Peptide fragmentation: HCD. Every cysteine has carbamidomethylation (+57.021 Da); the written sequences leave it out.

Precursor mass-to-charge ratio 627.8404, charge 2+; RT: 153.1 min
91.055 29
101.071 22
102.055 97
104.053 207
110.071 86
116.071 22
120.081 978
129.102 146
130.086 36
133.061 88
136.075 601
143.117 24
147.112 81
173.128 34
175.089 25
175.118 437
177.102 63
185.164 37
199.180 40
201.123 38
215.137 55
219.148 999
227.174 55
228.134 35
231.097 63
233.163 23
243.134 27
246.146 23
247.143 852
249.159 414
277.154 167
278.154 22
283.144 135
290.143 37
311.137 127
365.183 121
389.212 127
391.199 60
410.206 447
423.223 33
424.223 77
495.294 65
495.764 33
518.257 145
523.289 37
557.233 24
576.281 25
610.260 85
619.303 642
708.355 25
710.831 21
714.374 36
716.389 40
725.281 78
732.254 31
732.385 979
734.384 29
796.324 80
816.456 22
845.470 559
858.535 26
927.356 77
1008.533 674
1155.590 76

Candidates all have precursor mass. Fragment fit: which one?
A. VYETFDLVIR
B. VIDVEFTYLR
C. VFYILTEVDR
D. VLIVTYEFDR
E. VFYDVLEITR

VFYILTEVDR (C).

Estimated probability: 99%
Interpreted peaks: [(175.118, "y1"), (290.143, "y2"), (389.212, "y3"), (518.257, "y4"), (619.303, "y5"), (732.385, "y6"), (845.470, "y7"), (1008.533, "y8"), (1155.590, "y9"), (247.143, "b2"), (410.206, "b3"), (523.289, "b4"), (714.374, "y6-H2O"), (495.764, "y8-H2O++"), (219.148, "a2"), (495.294, "a4"), (199.180, "int IL-CO"), (215.137, "int LT"), (227.174, "int IL"), (231.097, "int TE"), (249.159, "int YI-CO"), (277.154, "int YI"), (283.144, "int FY-CO"), (311.137, "int FY"), (424.223, "int FYI"), (102.055, "immonium E"), (120.081, "immonium F"), (136.075, "immonium Y")]